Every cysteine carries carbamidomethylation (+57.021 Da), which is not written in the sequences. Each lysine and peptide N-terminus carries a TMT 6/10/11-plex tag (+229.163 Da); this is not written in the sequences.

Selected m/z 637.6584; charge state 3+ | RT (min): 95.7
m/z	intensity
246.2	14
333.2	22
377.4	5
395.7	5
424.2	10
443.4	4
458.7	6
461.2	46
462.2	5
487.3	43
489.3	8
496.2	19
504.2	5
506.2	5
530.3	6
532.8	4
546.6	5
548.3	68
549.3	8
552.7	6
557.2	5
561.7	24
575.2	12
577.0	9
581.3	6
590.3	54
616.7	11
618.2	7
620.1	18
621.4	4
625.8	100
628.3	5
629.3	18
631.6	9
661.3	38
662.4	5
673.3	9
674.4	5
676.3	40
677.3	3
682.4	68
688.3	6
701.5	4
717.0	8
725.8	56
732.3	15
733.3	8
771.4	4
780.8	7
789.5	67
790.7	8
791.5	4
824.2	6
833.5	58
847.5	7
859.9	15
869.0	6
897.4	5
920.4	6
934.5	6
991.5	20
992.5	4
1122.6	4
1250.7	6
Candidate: FEAVGGGSGMGALSQSAR (very strong, 99%)
PTMs: only the fixed ones
Theoretical neutral mass: 1909.9519 Da
Mass error: +0.8 ppm
Explained intensity: 85%
Backbone bonds with an ion: 13 of 17
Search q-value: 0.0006
Organism: Paratrimastix pyriformis
Neutral mass: 1909.953 Da
Identified fragments: 246.2 y2, 333.2 y3, 461.2 y4, 548.3 y5, 661.3 y6, 732.3 y7, 789.5 y8, 920.4 y9, 489.3 y10^2, 532.8 y11^2, 618.2 y14^2, 506.2 b2, 676.3 b4, 847.5 b7, 424.2 b7^2, 934.5 b8, 991.5 b9, 496.2 b9^2, 1122.6 b10, 1250.7 b12, 625.8 b12^2, 682.4 b13^2, 725.8 b14^2, 833.5 b16^2, 869.0 b17^2, 530.3 y5-18, 771.4 y8-18, 487.3 b9-18^2, 616.7 b12-18^2, 673.3 b13-18^2, 717.0 b14-18^2, 780.8 b15-18^2, 859.9 b17-18^2, 561.7 b10^2 or y12^2, 590.3 b11^2 or y13^2, 631.6 precursor-18^3, 462.2 y4+i, 662.4 y6+i, 677.3 b4+i, 790.7 y8+i, 992.5 b9+i

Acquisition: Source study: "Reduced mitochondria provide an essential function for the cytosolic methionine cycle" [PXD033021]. The sample analysed here came from Paratrimastix pyriformis. Experimental condition: material: cells; tmt channels: differential centrifugation subcellular fractions (LOPIT). Protein digestion was performed with trypsin. Peptides were fragmented with CID and the spectra were recorded on Orbitrap Fusion. MS2 resolution: low (0.5 m/z tolerance).